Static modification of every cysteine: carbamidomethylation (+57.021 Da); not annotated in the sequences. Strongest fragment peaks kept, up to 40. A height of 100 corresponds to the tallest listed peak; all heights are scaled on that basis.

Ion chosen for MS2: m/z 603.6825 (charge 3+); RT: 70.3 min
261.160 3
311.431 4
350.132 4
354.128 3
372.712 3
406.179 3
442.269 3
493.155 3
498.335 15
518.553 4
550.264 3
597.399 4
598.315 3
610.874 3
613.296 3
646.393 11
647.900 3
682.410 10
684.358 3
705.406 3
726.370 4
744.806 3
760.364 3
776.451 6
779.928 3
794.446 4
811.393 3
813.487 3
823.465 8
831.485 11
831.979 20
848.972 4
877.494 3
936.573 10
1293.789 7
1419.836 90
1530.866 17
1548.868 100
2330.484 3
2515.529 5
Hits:
1. FLEGAARQPELVPLLR (prob. 0.99)
Calculated monoisotopic mass: 1808.0309 Da
Backbone bonds with an ion: 8 of 15
Stretches of unproven order: G4-A5, R7-Q8, P9-L11, P13-R16
Annotated peaks:
261.160 3 b2
311.431 4 ?
350.132 4 ?
354.128 3 ?
372.712 3 ?
406.179 3 ?
442.269 3 ?
493.155 3 ?
498.335 15 y4
518.553 4 ?
550.264 3 ?
597.399 4 y5
598.315 3 b11-NH3(2+)
610.874 3 y10(2+)
613.296 3 ?
646.393 11 y11(2+)
647.900 3 ?
682.410 10 ?
684.358 3 ?
705.406 3 ?
726.370 4 ?
744.806 3 ?
760.364 3 ?
776.451 6 ?
779.928 3 ?
794.446 4 ?
811.393 3 ?
813.487 3 ?
823.465 8 ?
831.485 11 y15(2+)
831.979 20 ?
848.972 4 ?
877.494 3 ?
936.573 10 y8
1293.789 7 ?
1419.836 90 y13
1530.866 17 y14-H2O
1548.868 100 y14
2330.484 3 ?
2515.529 5 ?

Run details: Proteins were subjected to digestion with trypsin. The instrument in this experiment was timsTOF Pro.